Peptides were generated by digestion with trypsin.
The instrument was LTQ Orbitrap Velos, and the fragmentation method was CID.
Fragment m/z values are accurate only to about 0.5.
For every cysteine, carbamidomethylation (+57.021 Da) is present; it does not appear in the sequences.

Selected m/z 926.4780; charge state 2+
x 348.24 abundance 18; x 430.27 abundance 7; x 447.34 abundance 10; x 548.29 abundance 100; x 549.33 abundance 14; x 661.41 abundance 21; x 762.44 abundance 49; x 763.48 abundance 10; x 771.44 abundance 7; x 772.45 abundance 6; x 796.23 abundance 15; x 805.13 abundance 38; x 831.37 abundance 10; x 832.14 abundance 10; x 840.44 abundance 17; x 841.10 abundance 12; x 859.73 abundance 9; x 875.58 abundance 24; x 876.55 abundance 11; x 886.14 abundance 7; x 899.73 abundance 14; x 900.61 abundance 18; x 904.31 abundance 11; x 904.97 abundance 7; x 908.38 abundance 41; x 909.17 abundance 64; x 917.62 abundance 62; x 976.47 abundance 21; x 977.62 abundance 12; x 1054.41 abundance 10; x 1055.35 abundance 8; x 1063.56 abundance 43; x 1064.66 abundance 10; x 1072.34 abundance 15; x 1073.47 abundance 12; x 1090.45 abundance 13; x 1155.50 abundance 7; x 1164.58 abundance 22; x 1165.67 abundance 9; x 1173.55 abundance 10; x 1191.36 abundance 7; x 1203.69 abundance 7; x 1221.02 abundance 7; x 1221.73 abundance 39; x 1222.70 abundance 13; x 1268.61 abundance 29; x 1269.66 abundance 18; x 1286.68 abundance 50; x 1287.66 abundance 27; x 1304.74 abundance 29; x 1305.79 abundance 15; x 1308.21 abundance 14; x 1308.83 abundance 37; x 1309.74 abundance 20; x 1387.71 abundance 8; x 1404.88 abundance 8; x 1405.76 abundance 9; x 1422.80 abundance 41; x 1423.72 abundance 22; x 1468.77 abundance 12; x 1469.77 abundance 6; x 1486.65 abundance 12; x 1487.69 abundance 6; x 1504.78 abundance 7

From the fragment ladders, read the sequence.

The 2+ precursor ion, m/z 926.4780, has neutral mass 1850.941 Da.

From a start of water plus a proton (19.018), the y ions read from the C-terminal end:
y? 348.24: +329.22 = a stretch of undetermined residues
y? 447.34: +99.10 = V
y? 548.29: +100.95 = T
y? 661.41: +113.12 = L/I
y? 762.44: +101.03 = T
y? 875.58: +113.14 = L/I
y? 976.47: +100.89 = T
y? 1063.56: +87.09 = S
y? 1164.58: +101.02 = T
y? 1221.73: +57.15 = G
y? 1308.83: +87.10 = S
y? 1422.80: +113.97 = N
Gap between the last y ion and the whole peptide (MH+): 429.15 = a stretch of undetermined residues

Reading from the N-terminal end, the b series starts at a proton (1.007):
b? 1090.45: +1089.44 = a stretch of undetermined residues
b? 1304.74: +214.29 = possibly D + V, or L/I + T
b? 1405.76: +101.02 = T
b? 1504.78: +99.02 = V
From the end of the b ladder to the whole peptide (MH+, less water): 329.16 = a stretch of undetermined residues

So far the sequence reads <429.15>NSGTSTLTLTV<329.22>, with masses in place of the unread parts. L = Leu or Ile.

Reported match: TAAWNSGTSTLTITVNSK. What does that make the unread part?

429.15 = TAAW (calculated 429.201)
329.22 = NSK (calculated 329.170)
The whole peptide comes to 1850.937 Da, against 1850.941 measured.

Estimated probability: 99%
Labelled peaks: 548.29 -> y(5); 917.62 -> precursor-H2O 2+; 1286.68 -> b(13)-H2O; 762.44 -> y(7); 1063.56 -> y(10); 1422.80 -> y(14); 1221.73 -> y(12); 805.13 -> y(15) 2+; 1308.83 -> y(13); 1304.74 -> b(13); 875.58 -> y(8); 1164.58 -> y(11); 1423.72 -> y(14) isotope; 661.41 -> y(6); 976.47 -> y(9); 1309.74 -> y(13) isotope; 348.24 -> y(3); 840.44 -> y(16) 2+; 1305.79 -> b(13) isotope; 549.33 -> y(5) isotope; 1222.70 -> y(12) isotope; 1090.45 -> b(11); 977.62 -> y(9) isotope; 876.55 -> y(8) isotope; 1173.55 -> b(12)-H2O; 447.34 -> y(4); 1064.66 -> y(10) isotope; 763.48 -> y(7) isotope; 1165.67 -> y(11) isotope; 1405.76 -> b(14); 1387.71 -> b(14)-H2O; 1404.88 -> y(14)-H2O; 771.44 -> b(8)-H2O; 1504.78 -> b(15); 1203.69 -> y(12)-H2O